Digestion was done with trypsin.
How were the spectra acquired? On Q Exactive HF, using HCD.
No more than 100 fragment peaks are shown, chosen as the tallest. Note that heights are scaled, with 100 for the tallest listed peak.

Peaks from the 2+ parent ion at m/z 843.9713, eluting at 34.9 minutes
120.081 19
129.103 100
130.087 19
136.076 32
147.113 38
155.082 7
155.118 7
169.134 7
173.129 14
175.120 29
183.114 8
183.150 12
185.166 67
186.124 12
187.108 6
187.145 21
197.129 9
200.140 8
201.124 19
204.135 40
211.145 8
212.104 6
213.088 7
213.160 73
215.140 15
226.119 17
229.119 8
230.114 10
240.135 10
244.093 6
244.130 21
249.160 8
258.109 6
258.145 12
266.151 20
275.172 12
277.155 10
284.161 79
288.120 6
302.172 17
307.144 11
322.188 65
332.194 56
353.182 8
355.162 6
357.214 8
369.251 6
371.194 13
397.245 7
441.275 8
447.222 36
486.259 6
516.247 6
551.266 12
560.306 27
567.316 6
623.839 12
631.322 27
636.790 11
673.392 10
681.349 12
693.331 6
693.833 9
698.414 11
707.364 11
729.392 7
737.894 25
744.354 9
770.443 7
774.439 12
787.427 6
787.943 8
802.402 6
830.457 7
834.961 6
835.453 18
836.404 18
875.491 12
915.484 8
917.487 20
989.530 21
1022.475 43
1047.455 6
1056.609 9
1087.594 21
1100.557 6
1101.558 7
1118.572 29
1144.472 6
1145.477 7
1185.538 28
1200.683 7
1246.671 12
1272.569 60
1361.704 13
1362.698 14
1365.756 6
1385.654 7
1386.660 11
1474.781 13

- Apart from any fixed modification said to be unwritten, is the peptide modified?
  No, there is none to report.

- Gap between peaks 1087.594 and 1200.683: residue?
  The peaks are 113.089 apart, matching leucine or isoleucine (L/I) with residue mass 113.084.

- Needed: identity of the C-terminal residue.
  Arginine, R.

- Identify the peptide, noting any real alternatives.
  KETQLGISAKPPDFR
How sure: 90%

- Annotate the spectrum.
  120.081: imm. F, 175.120: y1, 240.135: b2-H2O, 258.145: b2, 322.188: y2, 631.322: y5, 770.443: b7, 830.457: y7, 834.961: prec-H2O²⁺, 835.453: prec-NH3²⁺, 917.487: y8, 1056.609: b10, 1087.594: y10, 1200.683: y11